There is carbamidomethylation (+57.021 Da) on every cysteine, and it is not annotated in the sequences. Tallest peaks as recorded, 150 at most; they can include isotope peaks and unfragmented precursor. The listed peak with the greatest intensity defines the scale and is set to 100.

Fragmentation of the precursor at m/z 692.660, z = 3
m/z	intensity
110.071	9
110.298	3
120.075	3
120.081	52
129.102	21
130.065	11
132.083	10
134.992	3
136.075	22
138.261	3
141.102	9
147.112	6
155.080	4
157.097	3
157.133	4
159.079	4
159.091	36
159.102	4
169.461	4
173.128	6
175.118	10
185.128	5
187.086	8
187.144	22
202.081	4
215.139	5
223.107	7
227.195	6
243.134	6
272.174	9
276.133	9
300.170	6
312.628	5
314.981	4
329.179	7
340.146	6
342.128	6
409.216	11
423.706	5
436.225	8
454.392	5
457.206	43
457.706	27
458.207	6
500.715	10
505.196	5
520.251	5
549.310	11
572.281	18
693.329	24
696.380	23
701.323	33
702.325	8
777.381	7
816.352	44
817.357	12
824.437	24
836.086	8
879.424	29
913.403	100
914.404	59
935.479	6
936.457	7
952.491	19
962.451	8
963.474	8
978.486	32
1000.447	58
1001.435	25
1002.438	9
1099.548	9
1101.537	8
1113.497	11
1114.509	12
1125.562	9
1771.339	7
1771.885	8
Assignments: 175.118 y1, 409.216 y3, 572.281 y4, 701.323 y5, 816.352 y6, 913.403 y7, 457.206 y7²⁺, 500.715 y8²⁺, 300.170 b2, 962.451 b8, 272.174 a2, 157.133 int(AL-CO), 185.128 int(AL), 202.081 int(SN), 329.179 int(GALS), 342.128 int(PDE), 120.081 F immonium, 136.075 Y immonium, 159.091 W immonium, 457.706 y7²⁺ isotope, 458.207 y7²⁺ 2nd isotope, 702.325 y5 isotope, 817.357 y6 isotope, 914.404 y7 isotope
Proposed peptides:
* LWSNFWGALSPDEYYAR as its M+1 isotope	90%
Theoretical neutral mass: 2073.9585 Da; Backbone bonds with an ion: 9 of 16; Protein match: Multifunctional procollagen lysine hydroxylase and glycosyltransferase LH3 (PLOD3, O60568); Location: 424-440; Protein's organism: Homo sapiens; Measured neutral mass: 2074.958 Da (M+1 peak)

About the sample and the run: The sample derives from Homo sapiens. Peptides were produced with trypsin as the protease. Ions fragmented via HCD.